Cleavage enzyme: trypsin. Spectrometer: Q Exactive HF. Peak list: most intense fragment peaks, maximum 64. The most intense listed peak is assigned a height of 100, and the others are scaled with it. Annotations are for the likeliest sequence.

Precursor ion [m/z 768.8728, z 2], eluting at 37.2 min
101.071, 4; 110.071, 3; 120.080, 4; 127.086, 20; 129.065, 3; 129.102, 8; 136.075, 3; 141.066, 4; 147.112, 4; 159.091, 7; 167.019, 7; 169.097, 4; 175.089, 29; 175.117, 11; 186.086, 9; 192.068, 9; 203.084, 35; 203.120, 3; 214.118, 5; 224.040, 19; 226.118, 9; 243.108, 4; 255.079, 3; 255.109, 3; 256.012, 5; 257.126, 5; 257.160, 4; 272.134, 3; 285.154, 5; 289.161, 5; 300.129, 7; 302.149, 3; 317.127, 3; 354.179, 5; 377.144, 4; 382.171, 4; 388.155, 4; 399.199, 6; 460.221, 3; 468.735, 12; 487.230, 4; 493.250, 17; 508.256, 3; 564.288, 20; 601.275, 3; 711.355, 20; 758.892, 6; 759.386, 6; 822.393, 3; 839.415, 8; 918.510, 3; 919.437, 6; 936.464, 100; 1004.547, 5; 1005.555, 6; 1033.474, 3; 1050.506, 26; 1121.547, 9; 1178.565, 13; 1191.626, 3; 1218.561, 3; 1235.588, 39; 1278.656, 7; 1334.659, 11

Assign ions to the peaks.
* 175.117 = y1
* 289.161 = y2
* 493.250 = y4
* 564.288 = y5
* 711.355 = y6
* 839.415 = y7
* 936.464 = y8
* 468.735 = y8(2+)
* 1050.506 = y9
* 1121.547 = y10
* 1178.565 = y11
* 1235.588 = y12
* 1334.659 = y13
* 203.084 = b2
* 302.149 = b3
* 487.230 = b6
* 601.275 = b7
* 272.134 = y2-NH3
* 822.393 = y7-NH3
* 919.437 = y8-NH3
* 460.221 = y8-NH3(2+)
* 1033.474 = y9-NH3
* 1218.561 = y12-NH3
* 175.089 = a2
* 129.065 = GA internal
* 186.086 = AN internal
* 214.118 = VGG internal
* 226.118 = PQ internal
* 243.108 = GAN internal
* 285.154 = VGGA internal
* 300.129 = GGAN internal
* 101.071 = immonium Q
* 120.080 = immonium F

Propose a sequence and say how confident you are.
#1 AMVGGANPQFAGFNR, very high, 99%

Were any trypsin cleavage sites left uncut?
None were missed.